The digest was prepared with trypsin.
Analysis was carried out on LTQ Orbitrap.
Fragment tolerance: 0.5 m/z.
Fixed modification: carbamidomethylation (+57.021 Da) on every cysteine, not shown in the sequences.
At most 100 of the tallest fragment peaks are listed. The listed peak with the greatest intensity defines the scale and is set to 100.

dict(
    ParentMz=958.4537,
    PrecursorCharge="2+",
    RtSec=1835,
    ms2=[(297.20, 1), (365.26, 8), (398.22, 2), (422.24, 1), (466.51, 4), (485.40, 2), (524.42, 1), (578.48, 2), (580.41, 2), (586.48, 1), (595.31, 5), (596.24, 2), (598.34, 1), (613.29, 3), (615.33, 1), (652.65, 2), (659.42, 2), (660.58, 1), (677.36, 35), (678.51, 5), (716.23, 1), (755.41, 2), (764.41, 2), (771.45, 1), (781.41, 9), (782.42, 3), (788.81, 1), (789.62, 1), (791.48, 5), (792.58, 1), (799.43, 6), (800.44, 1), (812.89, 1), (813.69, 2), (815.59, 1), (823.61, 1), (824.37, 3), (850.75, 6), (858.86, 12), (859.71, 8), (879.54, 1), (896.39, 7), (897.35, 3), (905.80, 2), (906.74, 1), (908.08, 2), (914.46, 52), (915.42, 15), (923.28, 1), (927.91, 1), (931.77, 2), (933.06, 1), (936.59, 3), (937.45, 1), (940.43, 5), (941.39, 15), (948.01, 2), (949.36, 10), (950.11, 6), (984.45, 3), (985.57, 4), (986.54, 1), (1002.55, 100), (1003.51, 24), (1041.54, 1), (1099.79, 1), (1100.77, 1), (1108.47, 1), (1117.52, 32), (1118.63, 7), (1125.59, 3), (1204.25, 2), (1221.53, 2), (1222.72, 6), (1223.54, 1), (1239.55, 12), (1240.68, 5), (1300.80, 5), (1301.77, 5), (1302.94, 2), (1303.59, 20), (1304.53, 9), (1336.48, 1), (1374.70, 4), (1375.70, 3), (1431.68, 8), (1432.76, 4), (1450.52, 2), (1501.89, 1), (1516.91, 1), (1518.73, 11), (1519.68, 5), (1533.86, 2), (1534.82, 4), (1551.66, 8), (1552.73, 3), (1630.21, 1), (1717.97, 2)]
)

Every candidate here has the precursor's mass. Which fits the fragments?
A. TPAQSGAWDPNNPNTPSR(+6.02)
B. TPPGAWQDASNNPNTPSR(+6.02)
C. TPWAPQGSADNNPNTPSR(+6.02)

Candidate A: TPAQSGAWDPNNPNTPSR(+6.02). b and y ions with a match: 28 for A, 15 for B and 15 for C.

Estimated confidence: confident, 99%
Peak identities: y9 1002.55, b9 914.46, y6 677.36, y10 1117.52, y9 13C 1003.51, y11 1303.59, b9 13C 915.42, b12 1239.55, y14 1518.73, precursor-H2O(2+) 949.36, b8-H2O 781.41, y11 13C 1304.53, y3 365.26, y13 1431.68, b15 1551.66, y10 13C 1118.63, b9-H2O 896.39, b8 799.43, y6 13C 678.51, b12 13C 1240.68, b7-H2O 595.31, y7 791.48, y14 13C 1519.68, y9-NH3 985.57, y12 1374.70, b15 13C 1552.73, b7 613.29, b11 1125.59, y9-H2O 984.45, y12 13C 1375.70, b14 1450.52, b12-H2O 1221.53, b4 398.22, y17(2+) 908.08, y6-H2O 659.42, y7 13C 792.58, y9-NH3 13C 986.54, b8 13C 800.44, y6-H2O 13C 660.58